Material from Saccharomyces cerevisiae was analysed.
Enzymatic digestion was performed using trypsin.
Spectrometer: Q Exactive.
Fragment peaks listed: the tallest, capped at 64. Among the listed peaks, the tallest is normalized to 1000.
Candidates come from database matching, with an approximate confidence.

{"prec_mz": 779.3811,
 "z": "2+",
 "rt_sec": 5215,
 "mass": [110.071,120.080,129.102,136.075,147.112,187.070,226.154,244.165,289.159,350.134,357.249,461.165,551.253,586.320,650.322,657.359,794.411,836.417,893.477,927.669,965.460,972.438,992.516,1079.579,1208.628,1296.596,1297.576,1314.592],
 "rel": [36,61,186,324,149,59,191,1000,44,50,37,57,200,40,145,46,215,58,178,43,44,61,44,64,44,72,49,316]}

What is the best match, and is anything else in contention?
EGYESVVHALNDPK, secure

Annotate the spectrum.
y1 147.112, y2 244.165, y5 586.320, y6 657.359, y7 794.411, y8 893.477, y10 1079.579, y11 1208.628, b2 187.070, b3 350.134, b9 972.438, b12 1314.592, y1-H2O 129.102, y2-H2O 226.154, b4-H2O 461.165, b12-H2O 1296.596, b12-NH3 1297.576, immonium H 110.071, immonium Y 136.075

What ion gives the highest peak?
Ion y2 is the peak at m/z 244.165: the last 2 residues (PK), charge 1+.